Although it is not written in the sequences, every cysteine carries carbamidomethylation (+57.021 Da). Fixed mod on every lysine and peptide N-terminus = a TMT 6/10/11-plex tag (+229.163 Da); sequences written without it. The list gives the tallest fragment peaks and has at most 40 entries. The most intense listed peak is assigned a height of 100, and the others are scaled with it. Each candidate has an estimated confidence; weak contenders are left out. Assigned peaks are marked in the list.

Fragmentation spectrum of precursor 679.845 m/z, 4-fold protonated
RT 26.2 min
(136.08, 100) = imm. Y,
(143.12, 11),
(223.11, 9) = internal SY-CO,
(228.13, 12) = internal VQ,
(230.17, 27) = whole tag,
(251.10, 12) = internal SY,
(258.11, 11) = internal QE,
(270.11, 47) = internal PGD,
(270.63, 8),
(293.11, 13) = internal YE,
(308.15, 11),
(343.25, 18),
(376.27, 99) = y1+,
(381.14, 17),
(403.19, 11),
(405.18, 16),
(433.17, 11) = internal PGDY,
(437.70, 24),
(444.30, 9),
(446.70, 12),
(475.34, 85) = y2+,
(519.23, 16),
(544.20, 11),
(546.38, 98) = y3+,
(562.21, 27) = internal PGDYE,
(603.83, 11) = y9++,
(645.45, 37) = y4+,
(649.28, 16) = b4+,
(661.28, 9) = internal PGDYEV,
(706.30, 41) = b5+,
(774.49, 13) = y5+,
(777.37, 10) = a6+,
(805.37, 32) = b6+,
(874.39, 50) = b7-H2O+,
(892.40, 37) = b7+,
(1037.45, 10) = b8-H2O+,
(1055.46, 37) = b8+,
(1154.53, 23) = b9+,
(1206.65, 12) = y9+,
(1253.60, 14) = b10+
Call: DGSCGVSYVVQEPGDYEVAVK (confidence 0.99)
PTMs: only the fixed ones
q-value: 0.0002
Source protein: Filamin (Q90WF1)
Location: 2239-2259
Taxon: Gallus gallus

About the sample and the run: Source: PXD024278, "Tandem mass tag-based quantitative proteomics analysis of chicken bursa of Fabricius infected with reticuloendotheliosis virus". Sample organism: Gallus gallus. Sample conditions: strain: specific-pathogen-free chicken; material: bursa of Fabricius; fraction: 5. Enzymatic digestion was performed using trypsin. MS instrument: Q Exactive Plus | fragmentation: HCD.